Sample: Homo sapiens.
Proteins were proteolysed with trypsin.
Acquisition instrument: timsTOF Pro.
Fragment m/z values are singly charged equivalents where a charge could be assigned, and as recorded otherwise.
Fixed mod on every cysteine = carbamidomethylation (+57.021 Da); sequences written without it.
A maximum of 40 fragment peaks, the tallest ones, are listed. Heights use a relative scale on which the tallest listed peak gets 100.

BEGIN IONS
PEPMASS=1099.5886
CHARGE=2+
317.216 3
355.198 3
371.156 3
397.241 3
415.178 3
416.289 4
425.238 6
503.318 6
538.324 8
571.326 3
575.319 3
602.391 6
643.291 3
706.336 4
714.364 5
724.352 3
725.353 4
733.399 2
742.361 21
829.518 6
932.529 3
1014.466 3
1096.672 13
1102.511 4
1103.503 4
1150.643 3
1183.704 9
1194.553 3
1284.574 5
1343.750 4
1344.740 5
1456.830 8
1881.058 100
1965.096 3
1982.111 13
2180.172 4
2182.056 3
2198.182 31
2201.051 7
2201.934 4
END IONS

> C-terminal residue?
K (lysine).

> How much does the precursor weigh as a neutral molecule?
M = (m/z − 1.00728) × 2 = 2197.163 Da.

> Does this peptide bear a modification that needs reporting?
Yes, it has deamidation on N6.

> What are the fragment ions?
317.22 = y_3 | 355.20 = int SPGI | 415.18 = b_4 | 416.29 = y_4 | 425.24 = int PLN(+0.98)V | 503.32 = y_5 | 538.32 = int PLN(+0.98)VL | 602.39 = y_6 | 643.29 = b_6 | 714.36 = a_7 | 724.35 = b_7-H2O | 742.36 = b_7 | 829.52 = y_8 | 932.53 = y_18-NH3++ | 1096.67 = y_11 | 1102.51 = b_10 | 1183.70 = y_12 | 1343.75 = y_13 | 1456.83 = y_14 | 1881.06 = y_18 | 1965.10 = y_19-NH3 | 1982.11 = y_19 | 2198.18 = precursor

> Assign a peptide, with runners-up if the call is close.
{"DTTPLN(+0.98)VLCSPGIQVVSVGIK": "95%"}